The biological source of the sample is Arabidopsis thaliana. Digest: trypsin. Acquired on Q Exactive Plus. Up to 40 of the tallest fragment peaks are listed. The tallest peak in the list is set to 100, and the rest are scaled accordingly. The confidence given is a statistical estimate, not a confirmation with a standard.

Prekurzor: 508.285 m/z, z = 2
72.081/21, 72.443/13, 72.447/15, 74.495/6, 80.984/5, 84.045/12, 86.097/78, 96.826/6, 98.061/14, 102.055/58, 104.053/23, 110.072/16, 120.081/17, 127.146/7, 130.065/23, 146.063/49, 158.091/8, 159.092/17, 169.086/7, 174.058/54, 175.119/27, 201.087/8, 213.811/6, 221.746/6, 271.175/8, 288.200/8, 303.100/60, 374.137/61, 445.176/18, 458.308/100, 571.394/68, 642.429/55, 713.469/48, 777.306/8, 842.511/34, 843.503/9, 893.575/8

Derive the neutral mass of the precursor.
Take the m/z, subtract 1.00728, multiply what remains by 2, and you get 1014.555 Da.

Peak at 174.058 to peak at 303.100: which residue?
The difference is 129.042, which corresponds to glutamate (E), residue mass 129.043.

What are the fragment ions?
175.12 → y1
288.20 → y2
458.31 → y4
571.39 → y5
642.43 → y6
713.47 → y7
842.51 → y8
174.06 → b1
303.10 → b2
374.14 → b3
445.18 → b4
158.09 → y1-NH3
271.18 → y2-NH3
146.06 → a1
201.09 → int(EA)
84.05 → immonium E-H2O
86.10 → immonium L/I
102.06 → immonium E
104.05 → immonium M

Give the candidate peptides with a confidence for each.
(ac)-MEAALGLLR (0.99)

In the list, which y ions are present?
y1, y2, y4, y5, y6, y7 and y8.

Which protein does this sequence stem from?
F-actin-capping protein subunit beta (At1g71790, Q9M9G7), residues 1 to 9.